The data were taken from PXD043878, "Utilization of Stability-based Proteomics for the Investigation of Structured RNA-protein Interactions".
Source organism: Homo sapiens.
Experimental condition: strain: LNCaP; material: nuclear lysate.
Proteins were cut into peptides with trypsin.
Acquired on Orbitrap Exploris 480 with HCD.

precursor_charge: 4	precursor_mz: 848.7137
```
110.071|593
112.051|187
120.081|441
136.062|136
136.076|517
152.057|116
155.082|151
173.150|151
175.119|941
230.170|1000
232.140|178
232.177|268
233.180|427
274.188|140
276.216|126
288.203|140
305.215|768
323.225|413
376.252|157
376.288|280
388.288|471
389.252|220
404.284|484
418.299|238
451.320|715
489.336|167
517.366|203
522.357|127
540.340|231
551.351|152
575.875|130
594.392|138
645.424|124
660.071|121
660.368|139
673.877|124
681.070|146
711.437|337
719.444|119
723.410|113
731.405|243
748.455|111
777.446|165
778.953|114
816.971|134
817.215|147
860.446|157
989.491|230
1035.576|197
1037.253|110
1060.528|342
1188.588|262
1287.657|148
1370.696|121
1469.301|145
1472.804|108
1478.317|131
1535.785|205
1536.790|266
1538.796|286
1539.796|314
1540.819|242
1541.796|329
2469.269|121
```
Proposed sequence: (tmtpro)-K(tmtpro)NLDVM(ox)K(tmtpro)EAM(ox)VQAEEAAAEITR
ID confidence: 0.90
Share of listed intensity explained: 23%; Backbone bonds with an ion: 10 of 21; From protein: Nucleolar protein 56 (NOP56, O00567); Residues: 416-437; Measured neutral mass: 3390.826 Da; Stretches of unproven order: K1-D4, V5-M10, A17-E19, I20-T21
Peak identities: 175.119 (y1); 305.215 (intact tag); 1060.528 (y10); 1188.588 (y11); 731.405 (y7); 540.340 (b4²⁺); 989.491 (y9); 389.252 (y3); 860.446 (y8); 1287.657 (y12); 660.368 (y6); 1370.696 (y13-CH4SO)